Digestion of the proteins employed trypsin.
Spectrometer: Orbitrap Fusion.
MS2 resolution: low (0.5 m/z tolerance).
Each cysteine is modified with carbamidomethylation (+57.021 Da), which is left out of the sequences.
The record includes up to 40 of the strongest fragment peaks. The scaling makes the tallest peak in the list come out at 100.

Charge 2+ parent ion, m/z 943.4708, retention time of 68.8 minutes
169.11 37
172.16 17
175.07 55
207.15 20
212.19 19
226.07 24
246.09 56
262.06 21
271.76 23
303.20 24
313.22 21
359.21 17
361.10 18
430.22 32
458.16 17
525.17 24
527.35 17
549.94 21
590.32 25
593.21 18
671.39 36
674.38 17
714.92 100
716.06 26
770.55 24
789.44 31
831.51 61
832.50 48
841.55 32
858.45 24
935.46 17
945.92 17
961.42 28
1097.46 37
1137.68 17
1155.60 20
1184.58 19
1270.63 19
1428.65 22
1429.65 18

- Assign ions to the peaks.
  [(175.07, "y1"), (262.06, "b3"), (359.21, "b4"), (430.22, "a5"), (458.16, "b5"), (527.35, "a6"), (593.21, "y10(2+)"), (674.38, "a7"), (714.92, "y12(2+)"), (789.44, "b8"), (831.51, "y7"), (841.55, "y15(2+)"), (935.46, "precursor-NH3(2+)"), (1097.46, "y9"), (1184.58, "y10"), (1428.65, "y12"), (1429.65, "y12 isotope")]

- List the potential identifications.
  GFGPVPFSHEPNQGFLR
Probability correct: 99%
Next best: none close

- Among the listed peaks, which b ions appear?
  b3, b4, b5 and b8.

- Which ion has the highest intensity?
  The peak at m/z 714.92 comes from y12(2+), that is, the last 12 residues (PFSHEPNQGFLR), charge 2+.

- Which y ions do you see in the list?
  y1, y7, y9, y10, y12 and y15.

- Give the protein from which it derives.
  DUF3151 domain-containing protein (MSMEI_0738, I7FE87), residues 83 to 99 (shared; other genes: 1).